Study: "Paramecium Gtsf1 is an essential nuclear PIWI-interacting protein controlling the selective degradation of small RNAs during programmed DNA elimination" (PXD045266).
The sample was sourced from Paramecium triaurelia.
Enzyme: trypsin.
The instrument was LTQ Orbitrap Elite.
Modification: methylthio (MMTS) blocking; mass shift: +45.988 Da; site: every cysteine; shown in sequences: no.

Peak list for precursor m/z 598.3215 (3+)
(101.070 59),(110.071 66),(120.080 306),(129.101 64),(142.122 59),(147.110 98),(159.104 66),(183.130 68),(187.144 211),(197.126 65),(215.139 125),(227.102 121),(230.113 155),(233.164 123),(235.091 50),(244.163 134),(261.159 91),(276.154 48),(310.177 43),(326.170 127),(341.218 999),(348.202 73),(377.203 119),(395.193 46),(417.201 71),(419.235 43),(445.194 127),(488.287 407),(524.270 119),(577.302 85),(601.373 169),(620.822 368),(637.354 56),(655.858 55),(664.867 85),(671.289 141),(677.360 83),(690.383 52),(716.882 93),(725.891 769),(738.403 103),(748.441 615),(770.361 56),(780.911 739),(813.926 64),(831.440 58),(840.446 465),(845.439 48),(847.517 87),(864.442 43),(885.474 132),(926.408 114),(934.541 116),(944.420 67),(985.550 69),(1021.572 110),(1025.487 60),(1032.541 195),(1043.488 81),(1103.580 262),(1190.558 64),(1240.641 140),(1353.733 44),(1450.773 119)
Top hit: ITQPLHAFFTLFTEK
Confidence: probable
PTMs: none | Elemental formula: C87H129N19O22 | Precursor mass error: -7.4 ppm | Explained intensity: 55% | Order not shown by the fragments: E14-K15
Marked peaks: 101.070: Imm-Q, 110.071: Imm-H, 120.080: Imm-F, 129.101: y1-H2O, 187.144: a2, 197.126: b2-H2O, 215.139: b2, 230.113: internal TQ, 233.164: internal LF-CO, 261.159: internal LF, 276.154: y2, 310.177: y5-H2O^2, 326.170: b3-NH3, 348.202: internal PLH, 377.203: y3, 524.270: y4, 620.822: y10^2, 637.354: y5, 677.360: y11^2, 690.383: b6, 716.882: y12-H2O^2, 725.891: y12^2, 738.403: y6, 780.911: y13-H2O^2, 831.440: y14-H2O^2, 840.446: y14^2, 885.474: y7, 1032.541: y8, 1103.580: y9, 1240.641: y10, 1353.733: y11, 1450.773: y12